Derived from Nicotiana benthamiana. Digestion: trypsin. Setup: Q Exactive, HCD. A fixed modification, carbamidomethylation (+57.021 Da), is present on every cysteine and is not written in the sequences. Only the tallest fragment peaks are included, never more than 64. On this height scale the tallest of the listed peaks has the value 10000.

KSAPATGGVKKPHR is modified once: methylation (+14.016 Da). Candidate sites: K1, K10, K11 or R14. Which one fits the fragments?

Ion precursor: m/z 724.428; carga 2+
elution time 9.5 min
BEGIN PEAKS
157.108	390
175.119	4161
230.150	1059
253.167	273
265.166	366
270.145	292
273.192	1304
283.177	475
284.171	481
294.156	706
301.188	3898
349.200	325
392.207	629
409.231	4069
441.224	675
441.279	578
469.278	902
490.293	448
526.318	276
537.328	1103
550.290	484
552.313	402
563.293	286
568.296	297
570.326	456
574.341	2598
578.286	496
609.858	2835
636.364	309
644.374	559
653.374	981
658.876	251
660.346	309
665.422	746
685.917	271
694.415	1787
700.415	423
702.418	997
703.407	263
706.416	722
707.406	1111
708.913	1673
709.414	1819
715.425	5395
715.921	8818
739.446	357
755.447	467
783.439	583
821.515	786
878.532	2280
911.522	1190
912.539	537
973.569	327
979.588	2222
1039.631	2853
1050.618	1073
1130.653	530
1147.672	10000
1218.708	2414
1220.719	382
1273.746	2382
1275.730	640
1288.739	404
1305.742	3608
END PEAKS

The site is K1: K[Methyl]SAPATGGVKKPHR. Looking at b3 at 301.188, y11 at 1147.672 and y13 at 1305.742, the match is with K1, not with K10. Supporting ion data: b3 at 301.188, y11 at 1147.672 and y13 at 1305.742. Fit: K1, not K11. Evidence: y1 at 175.119, y3 at 409.231 and y11 at 1147.672. Fits K1. Does not fit R14.

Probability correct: 90%
Peak identities: 157.108 = y1-H2O; 175.119 = y1; 230.150 = b2; 270.145 = int(PAT); 273.192 = a3; 283.177 = b3-H2O; 301.188 = b3; 392.207 = y3-NH3; 409.231 = y3; 469.278 = b5; 490.293 = y9²⁺; 537.328 = y4; 552.313 = b6-H2O; 570.326 = b6; 574.341 = y11²⁺; 609.858 = y12²⁺; 644.374 = y13-H2O²⁺; 653.374 = y13²⁺; 665.422 = y5; 715.425 = precursor-H2O²⁺; 715.921 = precursor-NH3²⁺; 755.447 = a9; 783.439 = b9; 821.515 = y7; 878.532 = y8; 979.588 = y9; 1039.631 = b11; 1050.618 = y10; 1130.653 = y11-NH3; 1147.672 = y11; 1218.708 = y12; 1273.746 = b13; 1305.742 = y13